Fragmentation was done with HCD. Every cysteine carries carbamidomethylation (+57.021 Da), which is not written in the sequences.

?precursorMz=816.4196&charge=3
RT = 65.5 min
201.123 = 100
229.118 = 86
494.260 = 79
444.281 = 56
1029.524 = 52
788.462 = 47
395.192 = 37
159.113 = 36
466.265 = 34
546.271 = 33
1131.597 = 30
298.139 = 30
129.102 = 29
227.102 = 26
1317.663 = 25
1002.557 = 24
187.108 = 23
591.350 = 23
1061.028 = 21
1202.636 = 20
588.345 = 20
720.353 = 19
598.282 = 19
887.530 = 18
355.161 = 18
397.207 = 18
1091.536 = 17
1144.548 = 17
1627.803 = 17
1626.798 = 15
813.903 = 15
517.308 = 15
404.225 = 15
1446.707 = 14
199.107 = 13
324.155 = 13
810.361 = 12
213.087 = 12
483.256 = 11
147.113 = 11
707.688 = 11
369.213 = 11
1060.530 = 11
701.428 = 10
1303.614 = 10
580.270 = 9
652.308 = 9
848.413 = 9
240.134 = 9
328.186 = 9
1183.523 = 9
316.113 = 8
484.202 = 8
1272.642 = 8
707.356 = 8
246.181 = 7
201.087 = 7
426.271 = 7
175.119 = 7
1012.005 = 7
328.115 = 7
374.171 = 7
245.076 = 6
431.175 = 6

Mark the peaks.
y1-H2O at 129.102, y1 at 147.113, a2 at 201.123, b2 at 229.118, y2 at 246.181, int(PEA) at 298.139, int(PPE) at 324.155, int(DPD) at 328.115, b3 at 328.186, int(PEQ) at 355.161, int(PEF) at 374.171, int(PPEA) at 395.192, int(PEAV) at 397.207, y4-H2O at 426.271, y4 at 444.281, int(PEQK) at 483.256, int(PPEAV) at 494.260, y5 at 591.350, int(PEQKD) at 598.282, y19(3+) at 707.356, y19(3+) isotope at 707.688, y14(2+) at 813.903, y18(2+) at 1012.005, y9 at 1029.524, y19(2+) at 1060.530, y19(2+) isotope at 1061.028, y10 at 1144.548, y11 at 1272.642, y14 at 1626.798, y14 isotope at 1627.803

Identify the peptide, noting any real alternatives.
{"DLVPPEAVPEQKDPDPEFPTVK": "firm, 99%"}